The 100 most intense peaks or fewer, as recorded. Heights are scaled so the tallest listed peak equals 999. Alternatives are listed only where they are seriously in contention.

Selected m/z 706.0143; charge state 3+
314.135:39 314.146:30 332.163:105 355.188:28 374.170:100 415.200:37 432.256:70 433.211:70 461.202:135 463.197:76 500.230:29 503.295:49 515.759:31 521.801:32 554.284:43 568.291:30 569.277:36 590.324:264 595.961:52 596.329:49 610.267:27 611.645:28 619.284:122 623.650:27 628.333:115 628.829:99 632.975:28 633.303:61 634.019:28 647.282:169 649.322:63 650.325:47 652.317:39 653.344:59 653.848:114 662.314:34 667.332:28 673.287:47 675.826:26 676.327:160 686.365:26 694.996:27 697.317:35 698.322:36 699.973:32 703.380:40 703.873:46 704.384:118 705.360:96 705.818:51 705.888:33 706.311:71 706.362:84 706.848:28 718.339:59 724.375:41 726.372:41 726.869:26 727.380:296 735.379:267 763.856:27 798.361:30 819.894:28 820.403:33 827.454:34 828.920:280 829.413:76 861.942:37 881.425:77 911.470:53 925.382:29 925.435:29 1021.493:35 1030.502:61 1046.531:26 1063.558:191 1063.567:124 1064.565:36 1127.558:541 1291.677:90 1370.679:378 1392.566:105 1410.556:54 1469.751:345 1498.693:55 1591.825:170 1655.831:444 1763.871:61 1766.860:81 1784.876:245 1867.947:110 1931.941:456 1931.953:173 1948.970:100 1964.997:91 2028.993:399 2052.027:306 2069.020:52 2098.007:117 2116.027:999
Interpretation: SPFEWVDKPGM(+15.99)VHSAASVR
Certainty: very strong, 99%
Formula: C94H142N26O28S
Mass error: +0.1 ppm
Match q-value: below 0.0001
Neutral mass: 2115.021 Da
Order taken from the database: G10-V12, A16-R19
Fragment ions:
b3-H2O: 314.15
b3: 332.16
y7-H2O²⁺: 355.19
PFE internal: 374.17
EWV internal: 415.20
y4: 432.26
a4: 433.21
b4: 461.20
FEW internal: 463.20
y5: 503.30
y10²⁺: 515.76
y6: 590.32
y12-CH4SO²⁺: 596.33
a5: 619.28
y12²⁺: 628.33
y12²⁺ isotope: 628.83
b5: 647.28
y14-CH4SO²⁺: 703.38
y14-H2O²⁺: 726.37
y14-H2O²⁺ isotope: 726.87
y7: 727.38
y14²⁺: 735.38
b13²⁺: 763.86
b14-H2O²⁺: 798.36
y15-NH3²⁺: 819.89
y15-NH3²⁺ isotope: 820.40
y10: 1030.50
y11-CH4SO: 1063.57
y11-CH4SO isotope: 1064.57
y11: 1127.56
y13: 1370.68
y14: 1469.75
y15-CH4SO: 1591.83
y15: 1655.83
y16-H2O: 1766.86
y16: 1784.88
y17-CH4SO: 1867.95
y17: 1931.94
y18-CH4SO: 1965.00
y18: 2028.99
p: 2116.03

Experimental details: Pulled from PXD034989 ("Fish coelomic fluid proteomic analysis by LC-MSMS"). The protease here was trypsin. The experiment used timsTOF Pro as its mass spectrometer.